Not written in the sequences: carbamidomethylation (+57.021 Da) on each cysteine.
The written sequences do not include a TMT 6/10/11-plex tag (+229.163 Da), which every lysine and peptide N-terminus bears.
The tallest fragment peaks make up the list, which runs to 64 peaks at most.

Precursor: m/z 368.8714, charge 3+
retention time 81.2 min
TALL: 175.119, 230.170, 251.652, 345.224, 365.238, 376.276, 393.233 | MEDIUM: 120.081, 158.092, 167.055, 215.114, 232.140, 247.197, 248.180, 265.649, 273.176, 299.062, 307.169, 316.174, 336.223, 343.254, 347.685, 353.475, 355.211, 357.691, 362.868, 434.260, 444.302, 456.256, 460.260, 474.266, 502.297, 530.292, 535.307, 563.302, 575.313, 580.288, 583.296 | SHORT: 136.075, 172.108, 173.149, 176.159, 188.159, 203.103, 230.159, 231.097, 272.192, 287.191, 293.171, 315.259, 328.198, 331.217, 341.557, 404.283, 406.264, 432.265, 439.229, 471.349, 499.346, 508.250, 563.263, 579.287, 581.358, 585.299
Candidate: YHTELGR
Confidence in the match: high, 98%
Alternative assignments: none
Molecular formula: C46[13C]4H78N13[15N]O14; Theoretical neutral mass: 1103.5926 Da; Error: -0.3 ppm; Intensity explained: 54%; Bond coverage: 6 of 6; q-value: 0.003; Protein: 3'-5' exoribonuclease HELZ2 (HELZ2, Q9BYK8); Protein positions: 1570-1576; Organism: Homo sapiens; Neutral mass: 1103.592 Da; Order not fixed by the main ion series: none
Marked peaks: 230.17 -> cleaved tag | 393.23 -> b1 | 175.12 -> y1 | 365.24 -> a1 | 345.22 -> y3 | 474.27 -> y4 | 158.09 -> y1-NH3 | 575.31 -> y5 | 232.14 -> y2 | 362.87 -> p-H2O³⁺ | 307.17 -> b3-H2O²⁺ | 215.11 -> y2-NH3 | 456.26 -> y4-H2O | 347.69 -> y6-H2O²⁺ | 265.65 -> b2²⁺ | 530.29 -> b2 | 502.30 -> a2 | 316.17 -> b3²⁺ | 203.10 -> int. TE-CO | 328.20 -> y3-NH3 | 136.08 -> immonium Y | 231.10 -> int. TE

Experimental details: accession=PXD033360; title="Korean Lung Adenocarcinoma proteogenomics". The analysed material came from Homo sapiens. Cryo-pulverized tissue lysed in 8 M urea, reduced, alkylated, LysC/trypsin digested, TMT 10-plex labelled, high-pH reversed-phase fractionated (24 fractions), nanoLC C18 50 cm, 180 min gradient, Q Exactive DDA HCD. Sample conditions: material: lung tissue; clinical group: never-smoker lung adenocarcinoma without EGFR or ALK alteration; extract: tryptic peptides, high-pH reversed-phase fraction, global proteome; fraction: 7. The digestion used trypsin. The spectra come from Q Exactive, and fragmentation was by HCD.